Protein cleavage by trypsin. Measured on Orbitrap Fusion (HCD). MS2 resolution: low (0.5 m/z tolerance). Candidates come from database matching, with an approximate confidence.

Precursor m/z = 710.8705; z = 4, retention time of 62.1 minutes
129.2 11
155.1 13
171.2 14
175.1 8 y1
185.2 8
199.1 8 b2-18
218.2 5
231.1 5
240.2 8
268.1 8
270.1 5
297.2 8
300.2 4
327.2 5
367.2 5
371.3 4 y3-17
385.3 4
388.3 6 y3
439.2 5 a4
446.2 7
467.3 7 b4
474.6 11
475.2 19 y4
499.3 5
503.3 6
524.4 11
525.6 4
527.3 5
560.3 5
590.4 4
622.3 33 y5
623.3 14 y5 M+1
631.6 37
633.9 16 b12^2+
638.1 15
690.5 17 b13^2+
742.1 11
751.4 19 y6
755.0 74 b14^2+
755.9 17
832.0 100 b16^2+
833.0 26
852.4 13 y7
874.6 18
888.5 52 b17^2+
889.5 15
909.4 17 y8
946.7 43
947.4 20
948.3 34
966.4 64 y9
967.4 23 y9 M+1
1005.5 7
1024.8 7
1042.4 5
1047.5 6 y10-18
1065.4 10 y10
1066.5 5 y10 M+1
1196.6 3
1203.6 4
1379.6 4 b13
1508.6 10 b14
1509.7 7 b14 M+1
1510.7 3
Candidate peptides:
1. TDLHGTAVRVTDIEPGLVGGTEFSNVR | secure, 99%
Modified residues: none; Chemical formula: C122H198N36O42; Precursor error: +2.3 ppm; Matched intensity: 56%; Cleavages seen: 14 of 26